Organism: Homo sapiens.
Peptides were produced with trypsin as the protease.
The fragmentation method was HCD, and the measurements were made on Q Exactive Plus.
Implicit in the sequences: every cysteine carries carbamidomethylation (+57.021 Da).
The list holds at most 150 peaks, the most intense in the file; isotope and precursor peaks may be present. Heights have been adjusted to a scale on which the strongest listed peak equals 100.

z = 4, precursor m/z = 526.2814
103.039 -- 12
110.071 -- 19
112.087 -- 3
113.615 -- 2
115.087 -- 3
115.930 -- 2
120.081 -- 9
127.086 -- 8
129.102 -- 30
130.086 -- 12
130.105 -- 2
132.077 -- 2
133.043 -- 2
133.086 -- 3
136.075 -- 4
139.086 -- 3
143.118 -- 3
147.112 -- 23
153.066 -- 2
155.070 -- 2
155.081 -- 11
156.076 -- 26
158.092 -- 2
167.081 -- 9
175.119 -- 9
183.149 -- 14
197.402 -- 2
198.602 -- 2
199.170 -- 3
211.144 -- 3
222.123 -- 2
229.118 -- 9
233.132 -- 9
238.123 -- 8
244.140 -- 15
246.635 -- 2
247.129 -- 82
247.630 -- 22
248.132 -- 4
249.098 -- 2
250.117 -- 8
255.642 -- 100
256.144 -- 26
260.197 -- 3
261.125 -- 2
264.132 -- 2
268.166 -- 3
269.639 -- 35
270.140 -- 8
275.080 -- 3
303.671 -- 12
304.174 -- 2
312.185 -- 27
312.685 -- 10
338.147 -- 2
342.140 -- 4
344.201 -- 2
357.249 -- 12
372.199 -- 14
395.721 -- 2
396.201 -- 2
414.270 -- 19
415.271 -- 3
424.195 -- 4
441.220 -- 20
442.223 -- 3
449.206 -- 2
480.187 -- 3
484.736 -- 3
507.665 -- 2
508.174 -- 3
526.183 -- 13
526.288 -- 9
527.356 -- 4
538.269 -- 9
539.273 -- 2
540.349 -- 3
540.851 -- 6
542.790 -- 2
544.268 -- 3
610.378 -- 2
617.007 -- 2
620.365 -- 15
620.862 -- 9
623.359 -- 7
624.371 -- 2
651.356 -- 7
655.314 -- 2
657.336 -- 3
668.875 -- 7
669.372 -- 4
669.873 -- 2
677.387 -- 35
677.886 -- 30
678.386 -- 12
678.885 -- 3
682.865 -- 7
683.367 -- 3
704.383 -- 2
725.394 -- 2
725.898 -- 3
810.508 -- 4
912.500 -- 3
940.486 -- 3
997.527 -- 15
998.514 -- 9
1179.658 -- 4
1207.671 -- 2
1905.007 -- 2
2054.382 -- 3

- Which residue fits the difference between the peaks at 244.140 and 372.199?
  Delta = 128.059; match: glutamine (Q) (residue mass 128.059).

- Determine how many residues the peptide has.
  The peptide is 18 residues long.

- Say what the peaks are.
  147.112 -> y1, 260.197 -> y2, 357.249 -> y3, 414.270 -> y4, 810.508 -> y8, 540.349 -> y10++, 620.365 -> y11++, 677.387 -> y12++, 244.140 -> b2, 372.199 -> b3, 129.102 -> y1-H2O, 130.086 -> y1-NH3, 668.875 -> y12-NH3++, 441.220 -> b4-H3PO4, 538.269 -> b5-H3PO4, 269.639 -> b5-H3PO4++, 651.356 -> b6-H3PO4, 344.201 -> a3, 268.166 -> int(LGP), 544.268 -> int(NCIR), 112.087 -> imm R-NH3, 133.043 -> imm C(cam), 130.105 -> y1-H2O isotope, 270.140 -> b5-H3PO4++ isotope, 415.271 -> y4 isotope, 442.223 -> b4-H3PO4 isotope, 539.273 -> b5-H3PO4 isotope, 620.862 -> y11++ isotope, 669.372 -> y12-NH3++ isotope, 669.873 -> y12-NH3++ 2nd isotope, 677.886 -> y12++ isotope, 678.386 -> y12++ 2nd isotope, 678.885 -> y12++ 3rd isotope

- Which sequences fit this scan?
  RSQS(ph)PINCIRPSVLGPLK - almost certain, 99%

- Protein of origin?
  PPP2R1A-PPP2R2A-interacting phosphatase regulator 1 (PABIR1, Q96E09), residues 186 to 203.

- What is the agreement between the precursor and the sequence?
  The calculated m/z equals 526.2790; accordingly, the error equals +4.6 ppm.

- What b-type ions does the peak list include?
  b2 and b3.

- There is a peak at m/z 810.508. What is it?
  The identity of the m/z 810.508 peak is y8: the last 8 residues (PSVLGPLK), charge 1+.